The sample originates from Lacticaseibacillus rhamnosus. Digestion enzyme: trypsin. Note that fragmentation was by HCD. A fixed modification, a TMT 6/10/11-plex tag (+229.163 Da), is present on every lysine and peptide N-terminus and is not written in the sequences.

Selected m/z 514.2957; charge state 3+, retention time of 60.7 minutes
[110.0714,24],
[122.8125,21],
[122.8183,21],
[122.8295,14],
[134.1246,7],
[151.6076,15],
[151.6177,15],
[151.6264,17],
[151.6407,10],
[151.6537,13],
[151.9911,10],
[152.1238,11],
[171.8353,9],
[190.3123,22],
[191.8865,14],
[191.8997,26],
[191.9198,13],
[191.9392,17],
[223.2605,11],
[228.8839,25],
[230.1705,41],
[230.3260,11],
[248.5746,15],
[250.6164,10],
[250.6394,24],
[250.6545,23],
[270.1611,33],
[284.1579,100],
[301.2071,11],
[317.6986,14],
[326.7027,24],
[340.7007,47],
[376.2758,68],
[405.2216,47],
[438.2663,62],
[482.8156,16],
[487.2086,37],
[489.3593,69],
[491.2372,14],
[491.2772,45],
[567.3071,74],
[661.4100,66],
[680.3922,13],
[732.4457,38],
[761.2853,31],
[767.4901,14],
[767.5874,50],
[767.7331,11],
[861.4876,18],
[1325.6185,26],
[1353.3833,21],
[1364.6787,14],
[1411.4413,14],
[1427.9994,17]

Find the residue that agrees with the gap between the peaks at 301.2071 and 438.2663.
The residue mass of histidine (H) is 137.0589, which matches the gap of 137.0592.

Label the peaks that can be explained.
| m/z | ion |
|---|---|
| 110.07 | H immonium |
| 230.17 | tag ion |
| 284.16 | b3++ |
| 301.21 | b1 |
| 340.70 | b4++ |
| 376.28 | y1 |
| 405.22 | b5++ |
| 438.27 | b2 |
| 489.36 | y2 |
| 567.31 | b3 |
| 661.41 | y4 |
| 680.39 | b4 |
| 732.45 | y5 |
| 861.49 | y6 |

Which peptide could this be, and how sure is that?
#1 AHELEAGDLK, 99%

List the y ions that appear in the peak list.
y1, y2, y4, y5 and y6.

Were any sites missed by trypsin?
None were missed.

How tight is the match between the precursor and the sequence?
That is an error of -0.6 ppm, since the calculated m/z is 514.2960.